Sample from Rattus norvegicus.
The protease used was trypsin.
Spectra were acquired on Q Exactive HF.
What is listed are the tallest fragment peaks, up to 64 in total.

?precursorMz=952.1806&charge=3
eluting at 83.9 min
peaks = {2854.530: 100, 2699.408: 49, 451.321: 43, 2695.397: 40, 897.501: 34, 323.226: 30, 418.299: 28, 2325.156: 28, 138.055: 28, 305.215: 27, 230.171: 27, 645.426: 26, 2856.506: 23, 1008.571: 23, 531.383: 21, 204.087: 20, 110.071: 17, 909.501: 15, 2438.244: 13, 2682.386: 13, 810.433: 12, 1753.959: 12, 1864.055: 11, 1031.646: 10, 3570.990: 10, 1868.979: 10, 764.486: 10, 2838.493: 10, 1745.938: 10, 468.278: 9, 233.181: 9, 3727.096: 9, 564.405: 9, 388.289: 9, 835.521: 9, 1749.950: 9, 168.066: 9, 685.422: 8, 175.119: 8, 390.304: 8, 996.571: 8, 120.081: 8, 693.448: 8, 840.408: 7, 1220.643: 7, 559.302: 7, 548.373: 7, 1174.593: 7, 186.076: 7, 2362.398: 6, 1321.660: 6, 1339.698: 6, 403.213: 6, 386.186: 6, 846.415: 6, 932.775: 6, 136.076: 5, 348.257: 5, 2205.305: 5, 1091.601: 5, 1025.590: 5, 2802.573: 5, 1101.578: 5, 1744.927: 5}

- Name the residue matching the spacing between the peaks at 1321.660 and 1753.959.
  Observed 432.299, residue mass 432.302, matched to lysine (K) with a TMTpro tag.

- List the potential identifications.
  (+304.21)-ILPNEDDK(+304.21)FTVQASEGVPMR
Match probability: 0.95

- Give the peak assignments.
  y(1): 175.119
y(3): 403.213
y(5): 559.302
y(8): 846.415
y(11): 1174.593
y(12): 1321.660
y(13): 1753.959
y(14): 1868.979
b(1): 418.299
b(2): 531.383
b(7): 1101.578
y(3)-NH3: 386.186
a(1): 390.304
parent: 2854.530
imm F: 120.081
cleaved tag: 305.215

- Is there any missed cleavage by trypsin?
  1 missed, following K8.